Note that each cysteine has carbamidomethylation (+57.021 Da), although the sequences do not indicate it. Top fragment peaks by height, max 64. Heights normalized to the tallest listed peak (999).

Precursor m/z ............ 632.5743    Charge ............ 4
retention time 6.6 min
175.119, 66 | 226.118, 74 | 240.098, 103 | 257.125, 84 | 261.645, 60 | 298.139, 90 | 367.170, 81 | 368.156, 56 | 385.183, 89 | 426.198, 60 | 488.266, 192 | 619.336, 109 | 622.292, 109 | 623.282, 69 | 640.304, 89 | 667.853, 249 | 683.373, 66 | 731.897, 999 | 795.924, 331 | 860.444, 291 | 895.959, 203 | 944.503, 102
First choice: QQQPGTPAEGAPQQEQAQRPPRK
Confidence in the match: 90%
Modifications: none
Molecular formula: C105H171N37O36
Monoisotopic mass: 2526.2687 Da
Backbone bonds with an ion: 9 of 22
Protein: OB-fold nucleic acid binding domain protein (MXAN_2808, Q1D8J8)
Residues: 384-406
Taxon: Myxococcus xanthus
Precursor neutral mass: 2526.268 Da
Order not shown by the fragments: P4-T6, G10-A11, Q14-K23
Matched peaks: y10^2+ 619.34, y11^2+ 683.37, y12^2+ 731.90, y12^3+ 488.27, y14^2+ 795.92, y15^2+ 860.44, y16^2+ 895.96, y17^2+ 944.50, b2 257.13, b3 385.18, b6 640.30, b2-17 240.10, b3-18 367.17, b3-17 368.16, b6-18 622.29, b6-17 623.28, int. QP 226.12, int. PAE 298.14, int. PAEGA 426.20

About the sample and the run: organism=Myxococcus xanthus DK 1622. Conditions of this sample: strain: DK1622 derivative. The peptides result from digestion with trypsin. Instrument of acquisition: Q Exactive.